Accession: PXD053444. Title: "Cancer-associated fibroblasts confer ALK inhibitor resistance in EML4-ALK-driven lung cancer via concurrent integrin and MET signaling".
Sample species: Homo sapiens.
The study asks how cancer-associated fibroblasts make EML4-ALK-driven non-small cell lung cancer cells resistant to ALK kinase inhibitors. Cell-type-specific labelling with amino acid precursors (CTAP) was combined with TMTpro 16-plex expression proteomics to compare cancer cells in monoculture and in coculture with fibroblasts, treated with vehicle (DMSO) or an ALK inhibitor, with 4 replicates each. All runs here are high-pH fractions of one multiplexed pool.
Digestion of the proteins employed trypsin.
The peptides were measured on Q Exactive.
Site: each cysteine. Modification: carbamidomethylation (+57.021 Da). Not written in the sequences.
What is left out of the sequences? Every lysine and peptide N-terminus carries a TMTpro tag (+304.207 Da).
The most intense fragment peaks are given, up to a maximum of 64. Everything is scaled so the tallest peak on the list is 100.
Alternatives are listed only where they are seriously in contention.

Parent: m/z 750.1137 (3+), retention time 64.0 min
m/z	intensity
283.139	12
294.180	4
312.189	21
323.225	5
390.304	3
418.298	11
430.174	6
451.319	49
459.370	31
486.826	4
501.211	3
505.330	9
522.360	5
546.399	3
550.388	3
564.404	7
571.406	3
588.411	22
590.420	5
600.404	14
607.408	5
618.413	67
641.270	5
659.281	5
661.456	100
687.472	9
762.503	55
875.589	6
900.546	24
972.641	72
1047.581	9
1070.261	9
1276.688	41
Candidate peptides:
1. ISLPGQM[Oxidation]AGTPITPLK: secure
Monoisotopic mass: 2247.3158 Da | Mass error: +1.6 ppm | Explained intensity: 83% | Backbone bonds with an ion: 11 of 15 | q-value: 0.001 | From protein: Golgi reassembly-stacking protein 2 (GORASP2, Q9H8Y8) | Position in protein: 213-228 | Taxon: Homo sapiens
Fragment ions: y3 at 661.456, y6 at 972.641, b3 at 618.413, y4 at 762.503, y1 at 451.319, b10 at 1276.688, b6 at 900.546, internal TPI at 312.189, b3-18 at 600.404, internal PGQ at 283.139, b1 at 418.298, b7 at 1047.581, b2 at 505.330, y2 at 564.404, y5 at 875.589, internal PGQM[Oxidation] at 430.174, a3 at 590.420, y6^2 at 486.826, internal TPI-18 at 294.180, internal PGQM[Oxidation]A at 501.211, a1 at 390.304